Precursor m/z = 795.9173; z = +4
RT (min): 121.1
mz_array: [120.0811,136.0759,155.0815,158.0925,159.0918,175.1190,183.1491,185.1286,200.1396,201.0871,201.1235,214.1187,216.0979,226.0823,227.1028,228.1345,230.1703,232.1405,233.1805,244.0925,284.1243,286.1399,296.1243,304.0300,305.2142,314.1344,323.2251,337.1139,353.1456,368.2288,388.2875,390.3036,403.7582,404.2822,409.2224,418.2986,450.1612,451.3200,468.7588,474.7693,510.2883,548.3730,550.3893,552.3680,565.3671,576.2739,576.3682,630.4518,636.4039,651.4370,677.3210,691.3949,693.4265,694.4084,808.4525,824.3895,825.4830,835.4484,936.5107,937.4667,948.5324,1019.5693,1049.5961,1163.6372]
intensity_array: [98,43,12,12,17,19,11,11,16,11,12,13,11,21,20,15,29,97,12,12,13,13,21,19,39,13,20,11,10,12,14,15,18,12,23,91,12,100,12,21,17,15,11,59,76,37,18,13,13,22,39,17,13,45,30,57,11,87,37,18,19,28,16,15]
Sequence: (+304.21)-LFENQLNGPESIVNIGDVLFTGTADGR, high
PTMs: a TMTpro tag on the N-terminus
Molecular formula: C134[13C]7H223N35[15N]2O46
Monoisotopic mass: 3179.6423 Da
Precursor error: -0.7 ppm
Cleavages seen: 13 of 26
Measured neutral mass: 3179.640 Da
Fragment annotation: 175.1190: y1 | 232.1405: y2 | 576.2739: y6 | 677.3210: y7 | 824.3895: y8 | 937.4667: y9 | 418.2986: b1 | 565.3671: b2 | 694.4084: b3 | 808.4525: b4 | 936.5107: b5 | 1049.5961: b6 | 1163.6372: b7 | 158.0925: y1-NH3 | 390.3036: a1 | 155.0815: int(GP) | 200.1396: int(LN-CO) | 201.1235: int(SI) | 214.1187: int(VN) | 216.0979: int(EN-CO) | 226.0823: int(EN-H2O) | 227.1028: int(PE) | 228.1345: int(LN) | 244.0925: int(EN) | 284.1243: int(GPE) | 286.1399: int(IGD) | 296.1243: int(PES-H2O) | 314.1344: int(PES) | 120.0811: imm F | 305.2142: tag ion

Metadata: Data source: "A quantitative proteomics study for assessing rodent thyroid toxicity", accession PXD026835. Organism(s): Rattus norvegicus. The proteins underwent trypsin digestion. Instrument: Q Exactive HF, HCD.